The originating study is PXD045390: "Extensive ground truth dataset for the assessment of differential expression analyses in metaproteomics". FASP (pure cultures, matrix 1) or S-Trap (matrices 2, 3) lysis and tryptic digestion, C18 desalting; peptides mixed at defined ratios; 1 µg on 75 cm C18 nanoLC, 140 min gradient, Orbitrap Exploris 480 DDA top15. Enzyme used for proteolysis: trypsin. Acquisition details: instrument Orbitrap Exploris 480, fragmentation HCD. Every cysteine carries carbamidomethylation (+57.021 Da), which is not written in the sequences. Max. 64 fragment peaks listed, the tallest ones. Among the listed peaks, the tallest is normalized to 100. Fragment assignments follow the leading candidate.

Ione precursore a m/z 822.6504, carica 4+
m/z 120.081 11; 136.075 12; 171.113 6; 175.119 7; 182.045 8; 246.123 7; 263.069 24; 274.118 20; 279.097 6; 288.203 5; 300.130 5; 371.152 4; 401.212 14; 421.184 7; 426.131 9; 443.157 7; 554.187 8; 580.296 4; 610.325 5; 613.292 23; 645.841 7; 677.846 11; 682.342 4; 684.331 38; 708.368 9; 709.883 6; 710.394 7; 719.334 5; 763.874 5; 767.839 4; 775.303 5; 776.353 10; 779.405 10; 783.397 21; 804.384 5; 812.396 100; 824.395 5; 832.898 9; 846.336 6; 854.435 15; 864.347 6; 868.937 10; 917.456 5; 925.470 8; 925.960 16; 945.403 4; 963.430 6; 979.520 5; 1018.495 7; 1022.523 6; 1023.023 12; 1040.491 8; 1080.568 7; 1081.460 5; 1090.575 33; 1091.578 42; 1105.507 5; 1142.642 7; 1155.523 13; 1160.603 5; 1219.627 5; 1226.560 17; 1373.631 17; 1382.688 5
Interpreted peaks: 120.081 = immonium F; 136.075 = immonium Y; 171.113 = a2; 175.119 = y1; 300.130 = internal GQN; 371.152 = b4; 677.846 = y11^2; 719.334 = b13^2; 763.874 = y13^2; 767.839 = b14-17^2; 776.353 = b14^2; 812.396 = y14^2; 832.898 = b15^2; 868.937 = y15^2; 925.960 = y16^2; 1018.495 = y18^2; 1105.507 = b10
Rank 1: TPGDYKESLNFGQNLPGDTWPNRPEGIER
Confidence in the match: fairly confident
Formula: C144H215N41O48 | Precursor error: +2.5 ppm | Intensity explained: 31%